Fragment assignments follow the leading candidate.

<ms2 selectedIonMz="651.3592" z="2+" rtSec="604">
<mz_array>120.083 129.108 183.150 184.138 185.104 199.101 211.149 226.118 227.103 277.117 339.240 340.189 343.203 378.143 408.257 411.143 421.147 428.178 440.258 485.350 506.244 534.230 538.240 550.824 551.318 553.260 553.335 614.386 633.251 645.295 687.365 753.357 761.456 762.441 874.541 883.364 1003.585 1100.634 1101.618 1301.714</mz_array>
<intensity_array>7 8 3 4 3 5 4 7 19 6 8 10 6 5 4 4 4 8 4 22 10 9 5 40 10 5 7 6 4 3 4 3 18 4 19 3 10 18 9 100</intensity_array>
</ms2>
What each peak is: 120.083 imm F | 339.240 internal PLK | 340.189 internal PEI | 428.178 b4 | 485.350 y4 | 550.824 y9++ | 614.386 y5 | 761.456 y6 | 874.541 y7 | 1003.585 y8 | 1100.634 y9 | 1301.714 precursor
Assignment: SNPEIFEPLKK
Match confidence: 0.99
Molecular formula: C60H96N14O18; Calculated mass: 1300.7027 Da; Precursor error: +0.9 ppm; Order not shown by the fragments: S1-N2, P8-K11

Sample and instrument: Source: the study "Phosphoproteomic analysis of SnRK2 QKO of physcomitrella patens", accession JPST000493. The sample: organism: Physcomitrella patens. Protease for the digest: trypsin. Instrument for these spectra: TripleTOF 5600.